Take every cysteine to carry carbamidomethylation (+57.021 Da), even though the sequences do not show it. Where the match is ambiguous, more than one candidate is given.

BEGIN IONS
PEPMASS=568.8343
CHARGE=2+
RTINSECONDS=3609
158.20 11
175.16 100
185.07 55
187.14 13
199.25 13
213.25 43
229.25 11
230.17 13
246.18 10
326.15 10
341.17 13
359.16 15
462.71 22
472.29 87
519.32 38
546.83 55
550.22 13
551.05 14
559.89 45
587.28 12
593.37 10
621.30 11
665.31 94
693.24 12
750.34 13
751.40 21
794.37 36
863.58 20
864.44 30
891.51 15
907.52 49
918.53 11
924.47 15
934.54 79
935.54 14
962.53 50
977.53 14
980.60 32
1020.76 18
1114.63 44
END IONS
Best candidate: unidentified
Neutral mass: 1135.654 Da

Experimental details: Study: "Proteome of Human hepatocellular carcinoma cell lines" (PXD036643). Sample source (organism): Homo sapiens. Sample details: run type: fraction series; strain: HCCLM3; material: cultured cells; health: hepatocellular carcinoma; medium: DMEM with 10% fetal bovine serum; extract: whole-cell lysate tryptic peptides, high-pH reversed-phase fractionated; fraction: 6. The protease used was trypsin. Instrument: Q Exactive HF (fragmentation by HCD). Fragment tolerance: 0.5 m/z.